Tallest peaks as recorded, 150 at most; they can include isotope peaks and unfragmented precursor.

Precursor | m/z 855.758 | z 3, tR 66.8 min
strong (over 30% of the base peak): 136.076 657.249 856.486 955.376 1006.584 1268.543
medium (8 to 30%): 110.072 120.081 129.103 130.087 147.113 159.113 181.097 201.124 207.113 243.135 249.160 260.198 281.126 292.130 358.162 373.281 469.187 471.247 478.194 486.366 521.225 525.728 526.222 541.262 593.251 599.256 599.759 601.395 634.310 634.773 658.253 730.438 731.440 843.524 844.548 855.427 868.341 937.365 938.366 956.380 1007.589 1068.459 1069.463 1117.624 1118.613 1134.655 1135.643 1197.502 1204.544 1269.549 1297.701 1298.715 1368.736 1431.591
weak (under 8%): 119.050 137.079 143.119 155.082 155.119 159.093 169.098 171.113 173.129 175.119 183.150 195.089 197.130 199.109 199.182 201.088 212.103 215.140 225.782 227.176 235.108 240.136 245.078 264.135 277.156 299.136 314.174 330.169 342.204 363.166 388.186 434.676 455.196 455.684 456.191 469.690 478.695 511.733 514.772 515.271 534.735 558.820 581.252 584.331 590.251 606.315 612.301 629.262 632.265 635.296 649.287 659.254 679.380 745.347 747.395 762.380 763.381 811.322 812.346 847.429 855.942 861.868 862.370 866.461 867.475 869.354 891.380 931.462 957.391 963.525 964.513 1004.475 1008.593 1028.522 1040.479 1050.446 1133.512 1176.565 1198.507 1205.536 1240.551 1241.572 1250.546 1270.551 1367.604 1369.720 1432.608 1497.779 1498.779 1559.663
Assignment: HGPSMM[Oxidation]PGGSLEAYQYIEDILLK
Estimated confidence: low, 45%
Close rivals: HGPSM[Oxidation]MPGGSLEAYQYIEDILLK (low, 45%)
Same sequence; the site is what is uncertain.
Neutral mass: 2564.252 Da
Labelled peaks for the leading candidate:
- 147.113: y1
- 260.198: y2
- 373.281: y3
- 486.366: y4
- 601.395: y5
- 730.438: y6
- 843.524: y7
- 1006.584: y8
- 1134.655: y9
- 1297.701: y10
- 1368.736: y11
- 1497.779: y12
- 1028.522: y18^2+
- 195.089: b2
- 657.249: b6
- 811.322: b8
- 868.341: b9
- 434.676: b9^2+
- 955.376: b10
- 478.194: b10^2+
- 1068.459: b11
- 534.735: b11^2+
- 1197.502: b12
- 599.256: b12^2+
- 1268.543: b13
- 634.773: b13^2+
- 1431.591: b14
- 1559.663: b15
- 861.868: b16^2+
- 129.103: y1-H2O
- 130.087: y1-NH3
- 1117.624: y9-NH3
- 558.820: y9-H2O^2+
- 593.251: b6-CH4SO
- 891.380: b10-CH4SO
- 937.365: b10-H2O
- 469.187: b10-H2O^2+
- 1050.446: b11-H2O
- 525.728: b11-H2O^2+
- 1133.512: b12-CH4SO
- 590.251: b12-H2O^2+
- 1204.544: b13-CH4SO
- 1250.546: b13-H2O
- 1367.604: b14-CH4SO
- 1240.551: a13
- 155.082: int GP
- 173.129: int SL-CO
- 199.182: int IL-CO
- 201.088: int EA
- 201.124: int SL
- 207.113: int AY-CO
- 212.103: int PGG
- 215.140: int LE-CO
- 227.176: int IL
- 235.108: int AY
- 243.135: int LE
- 245.078: int ED
- 249.160: int YI-CO
- 264.135: int YQ-CO
- 277.156: int YI
- 292.130: int YQ
- 299.136: int PGGS
- 314.174: int LEA
- 330.169: int SLE
- 342.204: int DIL
- 358.162: int IED
- 363.166: int AYQ
- 455.196: int YQY
- 471.247: int IEDI
- 521.225: int YIED
- 541.262: int PGGSLE
- 110.072: H immonium
- 136.076: Y immonium
- 137.079: Y immonium isotope
- 469.690: b10-H2O^2+ isotope
- 478.695: b10^2+ isotope
- 599.759: b12^2+ isotope
- 658.253: b6 isotope
- 659.254: b6 2nd isotope
- 731.440: y6 isotope
- 862.370: b16^2+ isotope
- 938.366: b10-H2O isotope
- 956.380: b10 isotope
- 957.391: b10 2nd isotope
- 1007.589: y8 isotope
- 1008.593: y8 2nd isotope
- 1069.463: b11 isotope
- 1198.507: b12 isotope
- 1269.549: b13 isotope
- 1270.551: b13 2nd isotope
- 1298.715: y10 isotope
- 1498.779: y12 isotope

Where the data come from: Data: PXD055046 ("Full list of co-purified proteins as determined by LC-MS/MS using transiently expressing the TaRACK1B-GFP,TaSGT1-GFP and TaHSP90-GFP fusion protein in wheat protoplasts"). Biological source: Triticum aestivum. Protein cleavage by trypsin. Fragmentation type: HCD.